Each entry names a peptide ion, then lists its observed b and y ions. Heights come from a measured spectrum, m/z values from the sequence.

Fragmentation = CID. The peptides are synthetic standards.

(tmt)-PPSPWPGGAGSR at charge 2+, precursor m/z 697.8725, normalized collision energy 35
> (301.156, 1%) y7++
> (319.172, 2%) y3
> (327.223, 3%) b1
> (390.210, 2%) y4
> (424.276, 1%) b2
> (442.722, 1%) y9++
> (447.231, 4%) y5
> (486.238, 2%) y10++
> (504.252, 4%) y6
> (511.308, 40%) b3
> (534.765, 1%) y11++
> (601.305, 48%) y7
> (608.361, 3%) b4
> (787.385, 7%) y8
> (794.440, 96%) b5
> (884.437, 61%) y9
> (891.493, 2%) b6
> (948.514, 10%) b7
> (971.469, 16%) y10
> (1005.536, 8%) b8
> (1068.522, 100%) y11
> (1076.573, 15%) b9
> (1133.594, 5%) b10
> (1220.626, 25%) b11

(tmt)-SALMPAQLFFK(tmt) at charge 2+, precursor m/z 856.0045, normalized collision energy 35
> (317.202, 6%) b1
> (376.276, 9%) y1
> (388.239, 20%) b2
> (501.323, 53%) b3
> (523.344, 15%) y2
> (540.326, 1%) y7++
> (605.846, 2%) y8++
> (632.364, 67%) b4
> (670.413, 19%) y3
> (729.417, 1%) b5
> (783.497, 10%) y4
> (800.454, 4%) b6
> (911.555, 5%) y5
> (928.512, 9%) b7
> (982.592, 4%) y6
> (1041.596, 8%) b8
> (1079.645, 100%) y7
> (1188.665, 7%) b9
> (1210.686, 21%) y8
> (1323.770, 9%) y9
> (1335.733, 6%) b10
> (1394.807, 5%) y10

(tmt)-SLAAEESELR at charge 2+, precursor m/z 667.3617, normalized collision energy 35
> (288.203, 61%) y2
> (317.202, 15%) b1
> (417.246, 2%) y3
> (430.286, 16%) b2
> (501.323, 29%) b3
> (504.278, 42%) y4
> (572.361, 22%) b4
> (633.320, 37%) y5
> (701.403, 47%) b5
> (762.363, 9%) y6
> (830.446, 56%) b6
> (833.400, 25%) y7
> (904.437, 31%) y8
> (917.478, 17%) b7
> (1017.521, 24%) y9
> (1046.520, 100%) b8
> (1159.604, 18%) b9

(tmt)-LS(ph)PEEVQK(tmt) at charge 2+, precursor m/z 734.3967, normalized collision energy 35
> (343.254, 5%) b1
> (376.276, 7%) y1
> (504.334, 9%) y2
> (510.253, 12%) b2
> (603.403, 13%) y3
> (865.391, 6%) b5
> (958.541, 100%) y6
> (964.459, 4%) b6
> (1092.518, 4%) b7
> (1125.539, 1%) y7

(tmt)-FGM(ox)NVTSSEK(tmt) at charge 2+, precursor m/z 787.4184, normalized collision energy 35
> (376.276, 100%) y1
> (377.239, 67%) b1
> (434.260, 18%) b2
> (505.318, 25%) y2
> (581.295, 15%) b3
> (592.350, 47%) y3
> (679.382, 65%) y4
> (695.338, 30%) b4
> (780.430, 75%) y5
> (794.407, 16%) b5
> (879.498, 28%) y6
> (895.455, 25%) b6
> (982.487, 17%) b7
> (993.541, 34%) y7
> (1069.519, 9%) b8
> (1140.577, 5%) y8
> (1197.598, 40%) y9
> (1198.561, 76%) b9

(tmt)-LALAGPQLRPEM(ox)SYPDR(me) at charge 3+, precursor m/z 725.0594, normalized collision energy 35
> (343.254, 8%) b1
> (401.214, 2%) y3
> (414.291, 8%) b2
> (512.724, 3%) y8++
> (527.375, 11%) b3
> (564.278, 2%) y4
> (575.369, 17%) b9++
> (598.413, 13%) b4
> (623.895, 1%) b10++
> (647.316, 1%) y10++
> (651.310, 4%) y5
> (655.434, 10%) b5
> (688.417, 25%) b11++
> (711.346, 1%) y11++
> (759.872, 2%) y12++
> (761.934, 2%) b12++
> (788.383, 7%) y13++
> (798.345, 5%) y6
> (805.450, 7%) b13++
> (823.901, 10%) y14++
> (880.545, 13%) b7
> (886.982, 18%) b14++
> (915.962, 18%) y16++
> (993.629, 100%) b8
> (1024.440, 8%) y8
> (1149.731, 1%) b9

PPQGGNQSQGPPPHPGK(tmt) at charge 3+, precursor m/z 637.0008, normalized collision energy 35
> (265.679, 6%) y3++
> (323.171, 2%) b3
> (334.208, 3%) y4++
> (376.276, 16%) y1
> (380.193, 3%) b4
> (382.734, 6%) y5++
> (431.261, 21%) y6++
> (433.297, 8%) y2
> (437.214, 1%) b5
> (479.787, 32%) y7++
> (508.298, 19%) y8++
> (530.350, 100%) y3
> (551.257, 7%) b6
> (572.327, 7%) y9++
> (615.843, 84%) y10++
> (667.409, 7%) y4
> (679.316, 10%) b7
> (679.873, 5%) y11++
> (690.326, 65%) b14++
> (736.894, 2%) y12++
> (738.853, 1%) b15++
> (764.462, 19%) y5
> (765.405, 9%) y13++
> (766.348, 6%) b8
> (767.363, 1%) b16++
> (793.915, 23%) y14++
> (857.945, 3%) y15++
> (861.514, 16%) y6
> (894.406, 5%) b9
> (906.471, 2%) y16++
> (951.428, 11%) b10
> (958.567, 2%) y7
> (1015.589, 2%) y8
> (1048.481, 5%) b11